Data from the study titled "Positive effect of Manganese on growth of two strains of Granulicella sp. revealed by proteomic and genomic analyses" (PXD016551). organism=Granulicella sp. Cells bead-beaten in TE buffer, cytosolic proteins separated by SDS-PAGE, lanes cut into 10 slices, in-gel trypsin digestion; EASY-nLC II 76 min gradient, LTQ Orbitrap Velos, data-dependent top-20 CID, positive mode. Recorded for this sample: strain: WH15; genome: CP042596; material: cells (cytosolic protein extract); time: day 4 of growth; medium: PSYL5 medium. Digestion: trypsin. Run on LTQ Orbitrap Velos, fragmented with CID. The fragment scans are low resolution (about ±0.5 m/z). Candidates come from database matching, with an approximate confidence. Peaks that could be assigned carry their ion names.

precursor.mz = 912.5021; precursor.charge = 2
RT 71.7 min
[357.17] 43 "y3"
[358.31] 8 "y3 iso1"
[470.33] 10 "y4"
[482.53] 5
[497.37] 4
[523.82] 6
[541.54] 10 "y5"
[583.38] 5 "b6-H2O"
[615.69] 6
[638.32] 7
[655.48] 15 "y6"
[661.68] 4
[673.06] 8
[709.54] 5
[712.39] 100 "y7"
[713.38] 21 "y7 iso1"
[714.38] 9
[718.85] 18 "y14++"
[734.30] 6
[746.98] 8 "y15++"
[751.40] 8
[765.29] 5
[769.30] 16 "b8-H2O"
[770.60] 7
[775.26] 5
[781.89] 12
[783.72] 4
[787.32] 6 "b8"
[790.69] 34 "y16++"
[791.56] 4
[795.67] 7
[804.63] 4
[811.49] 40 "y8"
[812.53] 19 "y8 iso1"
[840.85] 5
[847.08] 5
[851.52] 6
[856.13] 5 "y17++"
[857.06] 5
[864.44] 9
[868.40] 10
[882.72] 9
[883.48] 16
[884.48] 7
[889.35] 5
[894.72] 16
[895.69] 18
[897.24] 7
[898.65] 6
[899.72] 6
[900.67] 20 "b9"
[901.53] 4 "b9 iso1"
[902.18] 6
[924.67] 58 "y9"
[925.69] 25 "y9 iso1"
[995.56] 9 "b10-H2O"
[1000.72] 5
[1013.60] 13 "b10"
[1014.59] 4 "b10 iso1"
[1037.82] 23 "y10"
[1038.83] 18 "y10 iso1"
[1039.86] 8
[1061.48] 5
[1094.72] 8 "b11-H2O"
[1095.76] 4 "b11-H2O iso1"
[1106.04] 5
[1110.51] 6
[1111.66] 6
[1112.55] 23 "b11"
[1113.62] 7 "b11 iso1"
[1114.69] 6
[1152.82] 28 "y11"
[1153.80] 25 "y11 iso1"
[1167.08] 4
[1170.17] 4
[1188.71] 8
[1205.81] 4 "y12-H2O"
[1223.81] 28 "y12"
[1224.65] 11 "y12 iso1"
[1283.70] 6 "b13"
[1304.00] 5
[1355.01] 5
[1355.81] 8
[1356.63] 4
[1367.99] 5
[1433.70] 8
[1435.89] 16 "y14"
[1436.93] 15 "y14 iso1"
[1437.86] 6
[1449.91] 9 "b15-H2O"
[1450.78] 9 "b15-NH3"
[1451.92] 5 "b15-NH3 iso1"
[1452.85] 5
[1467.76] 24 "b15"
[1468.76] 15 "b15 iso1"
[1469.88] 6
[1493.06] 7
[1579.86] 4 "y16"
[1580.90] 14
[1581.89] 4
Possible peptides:
#1 IMSGPDADILVGNALPLK 99%
Modified residues: none | Calculated mass: 1822.9863 Da | Error: +1.8 ppm | Specificity: one end was not made by the enzyme